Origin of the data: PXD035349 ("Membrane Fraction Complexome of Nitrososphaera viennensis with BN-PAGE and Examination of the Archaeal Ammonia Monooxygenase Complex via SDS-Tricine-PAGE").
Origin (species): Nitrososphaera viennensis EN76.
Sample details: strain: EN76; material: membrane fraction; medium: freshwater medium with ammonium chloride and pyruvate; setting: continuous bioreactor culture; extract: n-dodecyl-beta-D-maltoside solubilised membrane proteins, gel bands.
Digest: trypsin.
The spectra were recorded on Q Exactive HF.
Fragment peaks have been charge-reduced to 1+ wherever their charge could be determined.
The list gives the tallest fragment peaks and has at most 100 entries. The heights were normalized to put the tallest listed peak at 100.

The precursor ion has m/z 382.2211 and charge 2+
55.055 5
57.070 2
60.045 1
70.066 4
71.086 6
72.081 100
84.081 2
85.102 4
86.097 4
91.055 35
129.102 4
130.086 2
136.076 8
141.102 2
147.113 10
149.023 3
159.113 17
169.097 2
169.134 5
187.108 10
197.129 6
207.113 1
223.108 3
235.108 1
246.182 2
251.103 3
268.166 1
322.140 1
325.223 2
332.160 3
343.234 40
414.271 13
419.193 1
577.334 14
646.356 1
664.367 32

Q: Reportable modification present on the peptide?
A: Modifications to report: none.

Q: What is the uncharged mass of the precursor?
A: Applying (m/z − 1.00728) × 2 yields 762.428 Da.

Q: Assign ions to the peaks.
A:
72.081,Imm-V
343.234,y3
664.367,y6
159.113,a2
577.334,y5
414.271,y4
147.113,y1
187.108,b2
136.076,Imm-Y
197.129,internal-PV
169.134,internal-PV-CO
70.066,Imm-P
129.102,y1-H2O
251.103,internal-SY
332.160,b3-H2O
223.108,internal-SY-CO
130.086,y1-NH3
169.097,b2-H2O
246.182,y2
325.223,y3-H2O
84.081,Imm-K-NH3
646.356,y6-H2O
322.140,internal-SYA
235.108,internal-YA
268.166,internal-APV
207.113,internal-YA-CO
419.193,internal-SYAP
60.045,Imm-S

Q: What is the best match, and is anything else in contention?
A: {"VSYAPVK": "99%"}

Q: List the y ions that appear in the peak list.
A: y1, y2, y3, y4, y5 and y6.